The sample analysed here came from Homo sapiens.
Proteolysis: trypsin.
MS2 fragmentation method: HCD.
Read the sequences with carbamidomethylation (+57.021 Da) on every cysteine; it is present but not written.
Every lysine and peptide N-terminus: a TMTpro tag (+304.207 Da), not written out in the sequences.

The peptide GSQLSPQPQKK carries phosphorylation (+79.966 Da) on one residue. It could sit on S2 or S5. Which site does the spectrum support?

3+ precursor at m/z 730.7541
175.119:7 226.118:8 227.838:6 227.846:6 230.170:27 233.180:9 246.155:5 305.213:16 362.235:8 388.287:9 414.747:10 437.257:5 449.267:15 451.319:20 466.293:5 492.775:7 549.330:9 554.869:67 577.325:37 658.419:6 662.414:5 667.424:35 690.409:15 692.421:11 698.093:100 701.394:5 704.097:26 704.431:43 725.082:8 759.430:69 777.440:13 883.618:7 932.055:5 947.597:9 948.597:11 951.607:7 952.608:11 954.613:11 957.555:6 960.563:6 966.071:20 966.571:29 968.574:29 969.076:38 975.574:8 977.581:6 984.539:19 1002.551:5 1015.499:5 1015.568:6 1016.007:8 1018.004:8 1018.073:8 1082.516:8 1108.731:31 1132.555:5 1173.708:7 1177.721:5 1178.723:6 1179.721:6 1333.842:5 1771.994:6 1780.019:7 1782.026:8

Ion evidence (b2 at 449.267, b3 at 577.325 and b4 at 690.409) fits S5, not S2. Localized to S5: GSQLS[+79.9663]PQPQKK.

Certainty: 0.99
Ion assignments: 698.093 (prec-H3PO4(3+)) | 759.430 (b5-H3PO4) | 554.869 (y4(2+)) | 577.325 (b3) | 667.424 (y6(2+)) | 1108.731 (y4) | 451.319 (y1) | 984.539 (b7-H3PO4) | 305.213 (tag ion) | 690.409 (b4) | 449.267 (b2) | 549.330 (a3) | 362.235 (b1) | 1082.516 (b7) | 725.082 (prec-NH3(3+)) | 226.118 (int. PQ) | 883.618 (y2) | 658.419 (int. PQK) | 1333.842 (y6) | 662.414 (a4)